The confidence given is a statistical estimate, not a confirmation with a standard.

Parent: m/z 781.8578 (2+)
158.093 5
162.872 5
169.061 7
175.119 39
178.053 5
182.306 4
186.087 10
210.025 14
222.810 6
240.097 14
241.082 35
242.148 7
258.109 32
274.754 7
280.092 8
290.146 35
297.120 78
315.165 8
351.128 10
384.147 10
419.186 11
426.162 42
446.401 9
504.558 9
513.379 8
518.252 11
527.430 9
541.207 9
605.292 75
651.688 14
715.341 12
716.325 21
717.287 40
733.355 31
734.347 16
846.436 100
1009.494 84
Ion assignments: 175.119 = y1, 290.146 = y2, 419.186 = y3, 518.252 = y4, 605.292 = y5, 733.355 = y6, 846.436 = y7, 1009.494 = y8, 169.061 = b2, 297.120 = b3, 426.162 = b4, 717.287 = b6, 158.093 = y1-17, 715.341 = y6-18, 716.325 = y6-17, 280.092 = b3-17, 186.087 = internal GQ, 240.097 = internal QE-18, 242.148 = internal LQ, 258.109 = internal QE, 315.165 = internal QSV
Candidate: (pyro)-QGQEQYLQSVEDR
Confidence in the match: 0.99
Modifications: cyclisation to pyroglutamate on the N-terminus
Chemical formula: C65H99N19O26
Matched intensity: 80%
Backbone bonds with an ion: 11 of 12
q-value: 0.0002
Observed mass: 1561.701 Da
Stretches of unproven order: Q1-G2

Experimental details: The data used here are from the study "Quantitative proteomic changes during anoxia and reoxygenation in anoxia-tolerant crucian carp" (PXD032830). Experimental condition: organism: Carassius carassius. Proteolysis: trypsin. The measurements were made on Q Exactive.